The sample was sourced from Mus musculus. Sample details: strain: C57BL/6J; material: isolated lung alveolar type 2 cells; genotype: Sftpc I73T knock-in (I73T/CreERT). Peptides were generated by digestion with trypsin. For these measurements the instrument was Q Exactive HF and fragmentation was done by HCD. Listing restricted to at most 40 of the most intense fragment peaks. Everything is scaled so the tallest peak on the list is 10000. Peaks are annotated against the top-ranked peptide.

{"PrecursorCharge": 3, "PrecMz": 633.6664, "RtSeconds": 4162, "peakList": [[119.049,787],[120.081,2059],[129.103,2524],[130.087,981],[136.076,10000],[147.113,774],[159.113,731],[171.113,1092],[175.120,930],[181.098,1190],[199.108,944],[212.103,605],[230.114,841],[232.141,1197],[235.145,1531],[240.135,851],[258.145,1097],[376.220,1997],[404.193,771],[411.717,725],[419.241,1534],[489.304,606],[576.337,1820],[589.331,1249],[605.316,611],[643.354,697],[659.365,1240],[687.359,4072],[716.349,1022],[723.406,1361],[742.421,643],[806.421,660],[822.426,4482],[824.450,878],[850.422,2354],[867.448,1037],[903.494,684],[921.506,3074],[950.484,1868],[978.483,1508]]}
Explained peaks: 147.113: y1, 376.220: y3, 489.304: y4, 576.337: y5, 723.406: y6, 824.450: y7, 921.506: y8, 419.241: b3, 687.359: b7, 850.422: b8, 978.483: b9, 129.103: y1-H2O, 130.087: y1-NH3, 258.145: y2-NH3, 903.494: y8-H2O, 235.145: a2, 659.365: a7, 822.426: a8, 950.484: a9, 171.113: int(PT-CO), 181.098: int(PT-H2O), 199.108: int(PT), 212.103: int(PGG), 230.114: int(TQ), 120.081: immonium F, 136.076: immonium Y
Sequence: YVRPGGGYQPTFSLTQK
Confidence: 99%
Other candidates: none found
PTMs: none; Molecular formula: C87H131N23O25; Theoretical neutral mass: 1897.9686 Da; Precursor error: +4.6 ppm; Intensity explained: 81%; Backbone bonds with an ion: 10 of 16; Taxon: Mus musculus